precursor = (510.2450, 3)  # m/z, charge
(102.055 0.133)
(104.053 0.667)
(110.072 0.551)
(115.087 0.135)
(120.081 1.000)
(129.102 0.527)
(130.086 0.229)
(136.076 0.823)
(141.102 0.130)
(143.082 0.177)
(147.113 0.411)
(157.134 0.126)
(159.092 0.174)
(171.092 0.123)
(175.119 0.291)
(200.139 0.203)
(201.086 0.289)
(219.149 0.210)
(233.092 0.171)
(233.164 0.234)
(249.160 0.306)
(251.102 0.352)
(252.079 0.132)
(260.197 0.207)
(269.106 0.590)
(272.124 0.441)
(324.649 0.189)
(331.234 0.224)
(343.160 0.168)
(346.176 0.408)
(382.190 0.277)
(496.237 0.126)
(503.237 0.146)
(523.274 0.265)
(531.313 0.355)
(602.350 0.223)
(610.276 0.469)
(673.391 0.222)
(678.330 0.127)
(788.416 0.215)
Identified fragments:
m/z 147.113: y1+ +K
m/z 260.197: y2+ +L
m/z 331.234: y3+ +A
m/z 531.313: y5+ +AE
m/z 602.350: y6+ +A
m/z 673.391: y7+ +A
m/z 788.416: y8+ +D
m/z 269.106: b2+ +MH
m/z 382.190: b3+ +L
m/z 496.237: b4+ +N
m/z 610.276: b5+ +N
m/z 129.102: y1-H2O+
m/z 130.086: y1-NH3+
m/z 272.124: AAE internal
m/z 343.160: AAAE internal
m/z 102.055: imm. E
m/z 104.053: imm. M
m/z 110.072: imm. H
Rank 1: MHLNNMDAAAEALK
Reliability: 0.99
Modifications: none | Molecular formula: C63H105N19O21S2 | Calculated mass: 1527.7174 Da | Precursor error: -2.8 ppm | Backbone bonds with an ion: 11 of 13 | Protein's organism: Neurospora crassa | Residues the ladder does not order: M1-H2, A10-E11

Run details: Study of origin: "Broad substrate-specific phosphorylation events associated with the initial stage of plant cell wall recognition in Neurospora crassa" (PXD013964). The sample comes from Neurospora crassa. The sample: strain: FGSC 2489; genotype: wild type; medium: Vogel's salts, pre-grown on 2% sucrose; treatment: glucomannodextrins; dose: 2 mM; time: 2 minute. The digest was prepared with trypsin. The instrument used was Q Exactive.